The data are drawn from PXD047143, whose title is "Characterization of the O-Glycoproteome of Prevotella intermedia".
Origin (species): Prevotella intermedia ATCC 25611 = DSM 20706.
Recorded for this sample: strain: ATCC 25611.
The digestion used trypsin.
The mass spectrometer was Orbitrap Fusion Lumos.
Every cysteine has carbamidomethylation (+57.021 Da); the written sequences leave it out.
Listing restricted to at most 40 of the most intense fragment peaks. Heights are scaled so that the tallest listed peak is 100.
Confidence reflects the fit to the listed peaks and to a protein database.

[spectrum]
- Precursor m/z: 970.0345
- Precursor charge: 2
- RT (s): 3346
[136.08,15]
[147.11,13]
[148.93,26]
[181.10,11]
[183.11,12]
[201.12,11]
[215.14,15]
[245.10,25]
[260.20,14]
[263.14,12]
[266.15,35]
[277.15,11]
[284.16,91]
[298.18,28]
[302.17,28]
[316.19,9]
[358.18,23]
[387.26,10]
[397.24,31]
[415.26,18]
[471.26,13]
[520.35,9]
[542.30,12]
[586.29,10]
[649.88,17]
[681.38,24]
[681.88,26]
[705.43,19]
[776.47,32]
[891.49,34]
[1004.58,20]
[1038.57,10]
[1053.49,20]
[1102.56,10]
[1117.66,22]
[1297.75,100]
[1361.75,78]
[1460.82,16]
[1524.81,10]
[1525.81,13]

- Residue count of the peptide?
  A total of 17 residues.

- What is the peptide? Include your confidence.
  - VTTLYPM[Oxidation]LIDAGQFLLK - 0.99

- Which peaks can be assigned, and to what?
  136.08 immonium Y; 147.11 y1; 183.11 b2-18; 201.12 b2; 215.14 int(TL); 245.10 int(PM[Oxidation]); 260.20 y2; 277.15 int(LY); 284.16 b3-18; 298.18 int(TTL-18); 302.17 b3; 316.19 int(TTL); 358.18 int(PM[Oxidation]L); 387.26 a4; 397.24 b4-18; 415.26 b4; 471.26 int(PM[Oxidation]LI); 520.35 y4; 586.29 int(PM[Oxidation]LID); 681.38 y12(2+); 681.88 y12(2+) iso1; 705.43 y6; 776.47 y7; 891.49 y8; 1004.58 y9; 1117.66 y10; 1297.75 y12-64; 1361.75 y12; 1460.82 y13-64; 1524.81 y13; 1525.81 y13 iso1

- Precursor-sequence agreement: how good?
  The calculated m/z is 970.0341, so the error is +0.4 ppm.

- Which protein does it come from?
  Uncharacterized protein (CUB97_02320, A0A2M8M7M4), residues 91 to 107; it is shared, with other genes numbering 10.

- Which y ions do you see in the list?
  y1, y2, y4, y6, y7, y8, y9, y10, y12 and y13.

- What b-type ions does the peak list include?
  b2, b3 and b4.